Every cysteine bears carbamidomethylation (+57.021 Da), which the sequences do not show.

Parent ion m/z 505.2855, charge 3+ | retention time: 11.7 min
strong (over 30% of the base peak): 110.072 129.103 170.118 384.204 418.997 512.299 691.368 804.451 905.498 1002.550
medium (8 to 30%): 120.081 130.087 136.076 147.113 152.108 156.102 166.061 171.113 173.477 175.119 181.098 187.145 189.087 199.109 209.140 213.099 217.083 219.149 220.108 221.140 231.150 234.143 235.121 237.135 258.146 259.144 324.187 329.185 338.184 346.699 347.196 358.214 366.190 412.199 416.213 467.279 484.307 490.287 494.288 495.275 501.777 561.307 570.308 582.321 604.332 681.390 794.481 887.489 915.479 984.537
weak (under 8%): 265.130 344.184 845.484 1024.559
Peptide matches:
#1 KFVHPTLSNK(hib)EK [85%]
#2 anything else [15%]
Elemental formula: C69H112N18O20; Calculated monoisotopic mass: 1512.8300 Da; Backbone bonds with an ion: 8 of 11; Species: Mus musculus
Assignments:
- y1, 147.113
- y3, 490.287
- y4, 604.332
- y5, 691.368
- y6, 804.451
- y7, 905.498
- y8, 1002.550
- y8^2, 501.777
- y9^2, 570.308
- b4, 512.299
- b9, 1024.559
- y1-18, 129.103
- y1-17, 130.087
- y2-18, 258.146
- y3-17^2, 237.135
- y7-18, 887.489
- y8-18, 984.537
- y9-18^2, 561.307
- b2-17, 259.144
- b3-17, 358.214
- b4-18, 494.288
- b4-17, 495.275
- b6-18^2, 346.699
- a4, 484.307
- internal PT-28, 171.113
- internal PT-18, 181.098
- internal PT, 199.109
- internal HP, 235.121
- internal NK(hib), 329.185
- internal K(hib)E, 344.184
- internal FVH, 384.204
- internal SNK(hib), 416.213
- imm. H, 110.072
- imm. F, 120.081

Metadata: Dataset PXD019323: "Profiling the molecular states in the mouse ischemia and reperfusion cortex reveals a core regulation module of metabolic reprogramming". Species of origin: Mus musculus. The proteins underwent trypsin digestion. Data were collected with HCD fragmentation on Q Exactive Plus.